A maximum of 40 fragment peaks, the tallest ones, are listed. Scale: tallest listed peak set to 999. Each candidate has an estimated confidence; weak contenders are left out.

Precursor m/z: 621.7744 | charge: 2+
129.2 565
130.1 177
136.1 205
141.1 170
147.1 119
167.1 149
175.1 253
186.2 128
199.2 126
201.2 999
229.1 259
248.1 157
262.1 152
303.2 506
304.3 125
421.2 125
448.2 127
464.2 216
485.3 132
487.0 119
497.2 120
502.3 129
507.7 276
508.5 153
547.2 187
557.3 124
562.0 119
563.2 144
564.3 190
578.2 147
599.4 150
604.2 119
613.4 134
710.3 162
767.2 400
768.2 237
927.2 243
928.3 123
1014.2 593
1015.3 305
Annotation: 175.1 -> y1 +R, 303.2 -> y2 +K, 547.2 -> y4 +ED, 710.3 -> y5 +Y, 767.2 -> y6 +G, 927.2 -> y7 +C[Carbamidomethyl], 464.2 -> y7++, 1014.2 -> y8 +S, 507.7 -> y8++, 564.3 -> y9++ +I, 229.1 -> b2 +DI, 201.2 -> a2, 448.2 -> a4, 136.1 -> imm(Y), 768.2 -> y6 iso1, 928.3 -> y7 iso1, 1015.3 -> y8 iso1
Proposed peptide: DISC[Carbamidomethyl]GYEDKR [almost certain]
Explained intensity: 60%; Backbone bonds with an ion: 8 of 9; Precursor neutral mass: 1241.534 Da

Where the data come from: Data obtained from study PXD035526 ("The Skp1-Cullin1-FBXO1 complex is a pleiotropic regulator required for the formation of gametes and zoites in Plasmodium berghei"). Taxon: Plasmodium berghei anka. The sample: strain: ANKA; extract: anti-HA co-immunoprecipitation. The fragment scans are low resolution (about ±0.5 m/z).